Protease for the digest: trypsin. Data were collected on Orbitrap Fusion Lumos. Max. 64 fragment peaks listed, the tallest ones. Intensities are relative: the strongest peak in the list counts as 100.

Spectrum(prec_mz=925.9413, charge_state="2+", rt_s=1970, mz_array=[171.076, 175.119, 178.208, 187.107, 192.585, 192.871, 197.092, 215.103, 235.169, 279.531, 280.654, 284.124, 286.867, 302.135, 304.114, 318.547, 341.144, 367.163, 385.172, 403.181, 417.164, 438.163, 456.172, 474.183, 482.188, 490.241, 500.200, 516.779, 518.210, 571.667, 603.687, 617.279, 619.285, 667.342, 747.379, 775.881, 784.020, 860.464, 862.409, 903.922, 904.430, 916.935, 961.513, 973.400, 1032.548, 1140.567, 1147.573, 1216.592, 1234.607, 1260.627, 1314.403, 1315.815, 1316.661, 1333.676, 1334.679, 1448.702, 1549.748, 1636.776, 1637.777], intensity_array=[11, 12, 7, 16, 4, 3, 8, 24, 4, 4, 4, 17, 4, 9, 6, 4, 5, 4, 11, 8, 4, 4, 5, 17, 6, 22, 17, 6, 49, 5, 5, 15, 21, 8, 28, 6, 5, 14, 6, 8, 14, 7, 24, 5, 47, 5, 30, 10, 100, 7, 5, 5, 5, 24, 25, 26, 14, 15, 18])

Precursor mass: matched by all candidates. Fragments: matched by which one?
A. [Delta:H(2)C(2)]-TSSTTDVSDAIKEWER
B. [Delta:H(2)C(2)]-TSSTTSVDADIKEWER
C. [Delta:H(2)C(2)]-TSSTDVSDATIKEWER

C ([Delta:H(2)C(2)]-TSSTDVSDATIKEWER).

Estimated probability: 90%
Peak identities: y1 (175.119), a2 (187.107), b2-H2O (197.092), b2 (215.103), b3-H2O (284.124), b3 (302.135), internal STD (304.114), b4-H2O (385.172), b4 (403.181), internal DVSD (417.164), y3 (490.241), b5-H2O (500.200), y8++ (516.779), b5 (518.210), b6 (617.279), y4 (619.285), y11++ (667.342), y5 (747.379), y6 (860.464), y15++ (862.409), precursor-H2O++ (916.935), y7 (961.513), y8 (1032.548), y9 (1147.573), y10-H2O (1216.592), y10 (1234.607), y11-NH3 (1316.661), y11 (1333.676), y11 13C (1334.679), y12 (1448.702), y13 (1549.748), y14 (1636.776), y14 13C (1637.777)